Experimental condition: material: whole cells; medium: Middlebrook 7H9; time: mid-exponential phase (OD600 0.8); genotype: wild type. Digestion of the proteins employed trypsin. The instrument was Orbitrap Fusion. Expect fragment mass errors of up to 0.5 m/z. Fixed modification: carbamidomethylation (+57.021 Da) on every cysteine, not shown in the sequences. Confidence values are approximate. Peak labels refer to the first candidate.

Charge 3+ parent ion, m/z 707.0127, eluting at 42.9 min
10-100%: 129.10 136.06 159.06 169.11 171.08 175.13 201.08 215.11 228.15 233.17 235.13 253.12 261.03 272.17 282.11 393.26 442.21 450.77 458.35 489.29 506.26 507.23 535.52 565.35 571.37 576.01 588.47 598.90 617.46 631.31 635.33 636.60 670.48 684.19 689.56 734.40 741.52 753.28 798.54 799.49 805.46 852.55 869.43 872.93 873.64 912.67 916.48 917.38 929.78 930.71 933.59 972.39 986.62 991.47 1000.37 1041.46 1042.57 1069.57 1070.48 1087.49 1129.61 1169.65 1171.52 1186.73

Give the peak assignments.
175.13 = y1; 393.26 = y3; 506.26 = y4; 635.33 = y5; 734.40 = y6; 805.46 = y7; 933.59 = y8; 631.31 = b6; 1000.37 = b11; 1087.49 = b12; 228.15 = y2-H2O; 171.08 = b2-H2O; 272.17 = b3-H2O; 535.52 = b12-H2O²⁺

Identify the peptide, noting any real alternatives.
TSTGFHPSGGASVQAVEIM[Oxidation]AR (secure)

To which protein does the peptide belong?
Deoxyribose-phosphate aldolase (deoC, I7F743), residues 161 to 181.

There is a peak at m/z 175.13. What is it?
The peak at m/z 175.13 is y1: the last residue (R), charge 1+.

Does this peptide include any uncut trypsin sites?
No missed cleavages.